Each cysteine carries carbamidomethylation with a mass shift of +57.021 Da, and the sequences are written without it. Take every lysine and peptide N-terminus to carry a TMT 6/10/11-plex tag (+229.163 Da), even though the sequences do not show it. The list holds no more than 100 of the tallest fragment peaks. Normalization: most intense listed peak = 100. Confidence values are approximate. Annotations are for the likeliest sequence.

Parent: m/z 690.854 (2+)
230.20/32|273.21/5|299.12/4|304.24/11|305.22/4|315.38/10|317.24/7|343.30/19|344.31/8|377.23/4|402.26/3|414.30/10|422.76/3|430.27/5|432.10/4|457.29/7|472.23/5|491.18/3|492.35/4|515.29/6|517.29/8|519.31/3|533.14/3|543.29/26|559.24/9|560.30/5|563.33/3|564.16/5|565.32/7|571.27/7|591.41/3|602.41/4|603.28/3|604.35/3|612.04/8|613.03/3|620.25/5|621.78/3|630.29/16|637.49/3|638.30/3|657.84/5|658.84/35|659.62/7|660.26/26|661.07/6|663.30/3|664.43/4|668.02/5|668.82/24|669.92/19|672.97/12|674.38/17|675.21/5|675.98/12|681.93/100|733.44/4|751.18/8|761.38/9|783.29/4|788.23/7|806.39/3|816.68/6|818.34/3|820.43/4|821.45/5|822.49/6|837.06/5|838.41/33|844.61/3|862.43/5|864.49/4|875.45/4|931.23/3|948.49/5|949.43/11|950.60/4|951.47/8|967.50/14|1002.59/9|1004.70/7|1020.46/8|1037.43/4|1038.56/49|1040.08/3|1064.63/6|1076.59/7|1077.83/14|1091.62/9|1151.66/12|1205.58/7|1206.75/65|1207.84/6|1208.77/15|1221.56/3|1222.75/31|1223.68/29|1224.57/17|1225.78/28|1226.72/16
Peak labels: {"519.31": "y5", "620.25": "y6 +T", "751.18": "y7 +M", "838.41": "y8 +S", "967.50": "y9 +E", "1038.56": "y10 +A", "343.30": "b1 +I", "414.30": "b2 +A", "543.29": "b3 +E", "630.29": "b4 +S", "761.38": "b5 +M", "862.43": "b6 +T", "949.43": "b7 +S", "1091.62": "b9 +AA", "1206.75": "b10 +D", "273.21": "y2-NH3", "820.43": "y8-H2O", "821.45": "y8-NH3", "844.61": "b6-H2O", "1002.59": "b8-H2O", "315.38": "a1", "515.29": "a3", "681.93": "p-H2O^2", "950.60": "b7 isotope", "1207.84": "b10 isotope"}
Peptide call: IAESMTSAADR
Conf.: 99%
Other candidates: none in contention
Modifications: only the fixed ones
Order not fixed by the main ion series: none

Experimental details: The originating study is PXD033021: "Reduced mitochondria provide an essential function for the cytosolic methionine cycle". The biological material was derived from Paratrimastix pyriformis. Proteins were cut into peptides with trypsin. Acquisition: CID on Orbitrap Fusion. Fragment tolerance: 0.5 m/z.